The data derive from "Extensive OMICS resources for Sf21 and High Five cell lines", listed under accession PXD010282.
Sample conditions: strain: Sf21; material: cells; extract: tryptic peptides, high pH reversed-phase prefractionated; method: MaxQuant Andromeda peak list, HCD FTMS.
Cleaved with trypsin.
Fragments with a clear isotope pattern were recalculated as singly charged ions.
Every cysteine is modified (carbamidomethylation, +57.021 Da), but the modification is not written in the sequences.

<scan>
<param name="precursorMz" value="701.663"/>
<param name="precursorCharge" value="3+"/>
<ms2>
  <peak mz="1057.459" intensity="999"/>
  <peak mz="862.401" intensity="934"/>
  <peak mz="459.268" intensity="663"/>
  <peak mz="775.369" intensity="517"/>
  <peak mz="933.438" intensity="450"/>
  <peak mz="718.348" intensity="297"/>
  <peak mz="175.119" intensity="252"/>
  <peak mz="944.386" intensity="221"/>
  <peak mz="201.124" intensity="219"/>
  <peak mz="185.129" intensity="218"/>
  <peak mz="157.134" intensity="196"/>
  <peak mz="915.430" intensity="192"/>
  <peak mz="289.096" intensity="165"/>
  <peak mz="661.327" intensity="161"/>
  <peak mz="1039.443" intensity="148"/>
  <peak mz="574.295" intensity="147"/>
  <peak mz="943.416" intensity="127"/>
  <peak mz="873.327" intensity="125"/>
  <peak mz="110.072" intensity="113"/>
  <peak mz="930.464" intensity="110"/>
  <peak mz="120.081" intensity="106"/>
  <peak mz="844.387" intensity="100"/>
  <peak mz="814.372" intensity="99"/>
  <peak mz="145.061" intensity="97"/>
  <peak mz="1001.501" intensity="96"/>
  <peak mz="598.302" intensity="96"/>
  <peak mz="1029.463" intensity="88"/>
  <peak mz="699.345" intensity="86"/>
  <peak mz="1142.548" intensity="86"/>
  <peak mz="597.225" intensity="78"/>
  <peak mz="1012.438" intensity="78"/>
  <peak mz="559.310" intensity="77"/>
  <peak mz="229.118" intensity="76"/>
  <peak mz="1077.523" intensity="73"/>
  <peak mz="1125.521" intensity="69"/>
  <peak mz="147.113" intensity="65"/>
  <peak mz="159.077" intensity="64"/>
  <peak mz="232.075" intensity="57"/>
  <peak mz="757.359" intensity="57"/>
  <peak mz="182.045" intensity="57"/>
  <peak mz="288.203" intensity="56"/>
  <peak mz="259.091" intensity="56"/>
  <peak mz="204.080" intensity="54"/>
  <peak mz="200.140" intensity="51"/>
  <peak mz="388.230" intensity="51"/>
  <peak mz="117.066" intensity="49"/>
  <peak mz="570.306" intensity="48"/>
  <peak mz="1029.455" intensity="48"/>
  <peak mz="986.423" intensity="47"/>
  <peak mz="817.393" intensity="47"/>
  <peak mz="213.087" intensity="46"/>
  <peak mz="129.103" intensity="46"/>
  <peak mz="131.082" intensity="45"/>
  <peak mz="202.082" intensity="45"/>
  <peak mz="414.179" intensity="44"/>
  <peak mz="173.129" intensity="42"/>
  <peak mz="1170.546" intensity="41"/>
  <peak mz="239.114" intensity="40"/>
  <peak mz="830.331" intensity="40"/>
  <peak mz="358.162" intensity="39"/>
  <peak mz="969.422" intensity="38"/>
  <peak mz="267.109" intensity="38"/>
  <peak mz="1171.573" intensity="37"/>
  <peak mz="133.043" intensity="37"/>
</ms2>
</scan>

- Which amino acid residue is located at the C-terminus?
  Arginine, i.e. R.

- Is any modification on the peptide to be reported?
  No, there is none to report.

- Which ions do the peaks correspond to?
  110.072: imm H
117.066: SG-28 internal
120.081: imm F
131.082: AS-28 internal
145.061: SG internal
157.134: a2
159.077: AS internal
175.119: y1
185.129: b2
202.082: SGG internal
239.114: HT internal
267.109: EH internal
288.203: y2
414.179: FEH internal
459.268: y4
570.306: a5
574.295: y5
598.302: b5
661.327: y6
699.345: b6
718.348: y7
757.359: y8-18
775.369: y8
814.372: b7
844.387: y9-18
862.401: y9
915.430: y10-18
933.438: y10
943.416: b8
1029.463: a9
1039.443: b9-18
1057.459: b9
1142.548: y12-18
1170.546: b10

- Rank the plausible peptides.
  IAFEHTDENIASGGSDGNIR, almost certain

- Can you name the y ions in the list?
  y1, y2, y4, y5, y6, y7, y8, y9 and y10.

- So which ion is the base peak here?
  m/z 1057.459 = b9; the first 9 residues (IAFEHTDEN), charge 1+.

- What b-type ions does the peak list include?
  b2, b5, b6, b7, b8, b9 and b10.